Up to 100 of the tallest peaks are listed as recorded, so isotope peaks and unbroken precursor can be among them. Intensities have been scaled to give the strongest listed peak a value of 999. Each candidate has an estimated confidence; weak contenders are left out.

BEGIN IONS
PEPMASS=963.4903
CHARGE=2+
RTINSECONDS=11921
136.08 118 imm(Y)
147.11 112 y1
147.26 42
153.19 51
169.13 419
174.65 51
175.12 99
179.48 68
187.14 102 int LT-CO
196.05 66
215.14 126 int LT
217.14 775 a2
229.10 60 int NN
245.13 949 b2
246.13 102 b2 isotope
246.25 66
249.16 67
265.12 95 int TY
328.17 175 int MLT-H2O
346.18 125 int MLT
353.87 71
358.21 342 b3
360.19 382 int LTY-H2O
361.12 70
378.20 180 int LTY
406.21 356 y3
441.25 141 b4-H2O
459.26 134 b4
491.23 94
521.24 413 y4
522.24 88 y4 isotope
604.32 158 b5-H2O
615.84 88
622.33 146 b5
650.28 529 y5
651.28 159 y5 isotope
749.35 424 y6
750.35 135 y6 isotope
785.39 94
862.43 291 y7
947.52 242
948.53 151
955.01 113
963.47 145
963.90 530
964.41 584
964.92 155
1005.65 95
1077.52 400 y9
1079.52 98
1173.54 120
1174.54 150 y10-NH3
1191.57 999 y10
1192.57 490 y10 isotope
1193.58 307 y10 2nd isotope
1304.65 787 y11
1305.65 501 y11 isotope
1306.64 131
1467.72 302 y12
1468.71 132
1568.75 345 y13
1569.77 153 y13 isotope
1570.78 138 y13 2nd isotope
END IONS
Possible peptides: {"IMLTYLNNTLVEDC[Carbamidomethyl]VK": 0.99}
Formula: C84H140N20O27S2 | Precursor mass error: +1.2 ppm | Bonds covered: 12 of 15 | Protein's organism: Homo sapiens | Order not shown by the fragments: I1-M2, N8-T9, C14-V15

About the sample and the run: The sample analysed here came from Homo sapiens. Sample conditions: material: peripheral blood mononuclear cell nuclear extract; treatment: none (nuclear proteome); extract: nuclear extract, FASP digest; method: label-free, SAX fractionation; fraction: SAX pH 5. Peptide fragmentation: HCD.